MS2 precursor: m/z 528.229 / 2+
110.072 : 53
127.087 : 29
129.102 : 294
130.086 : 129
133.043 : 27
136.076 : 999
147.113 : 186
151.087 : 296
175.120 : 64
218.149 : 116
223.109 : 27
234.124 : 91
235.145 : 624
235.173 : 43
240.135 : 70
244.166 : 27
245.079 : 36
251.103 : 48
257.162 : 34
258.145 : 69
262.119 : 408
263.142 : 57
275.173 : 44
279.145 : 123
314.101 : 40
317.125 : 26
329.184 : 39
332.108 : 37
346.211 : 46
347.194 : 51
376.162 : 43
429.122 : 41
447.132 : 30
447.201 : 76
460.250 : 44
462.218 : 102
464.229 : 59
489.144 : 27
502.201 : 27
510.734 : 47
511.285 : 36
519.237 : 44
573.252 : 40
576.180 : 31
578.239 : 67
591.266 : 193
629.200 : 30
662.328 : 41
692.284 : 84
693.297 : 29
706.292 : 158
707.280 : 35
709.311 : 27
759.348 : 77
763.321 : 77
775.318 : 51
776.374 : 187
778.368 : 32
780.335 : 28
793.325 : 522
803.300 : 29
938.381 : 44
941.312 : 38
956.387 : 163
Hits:
1) VYSN[+0.9840]EDEAK	almost certain, 99%
Intensity explained: 59%
Precursor neutral mass: 1054.443 Da
Order taken from the database: none
What each peak is:
147.113 y1
218.149 y2
347.194 y3
462.218 y4
591.266 y5
706.292 y6
793.325 y7
956.387 y8
263.142 b2
129.102 y1-H2O
130.086 y1-NH3
329.184 y3-H2O
573.252 y5-H2O
775.318 y7-H2O
938.381 y8-H2O
235.145 a2
223.109 int(YS-CO)
245.079 int(N[+0.9840]E)
251.103 int(YS)
314.101 int(SN[+0.9840]E-H2O)
332.108 int(SN[+0.9840]E)
136.076 immonium Y

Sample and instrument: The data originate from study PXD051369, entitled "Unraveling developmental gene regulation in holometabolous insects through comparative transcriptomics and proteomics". The sample was prepared from Bombyx mori. Experimental condition: material: whole animal; time: egg, freshly laid (white); stage: egg. The proteins were cleaved with trypsin. MS instrument: Orbitrap Exploris 480 | fragmentation: HCD.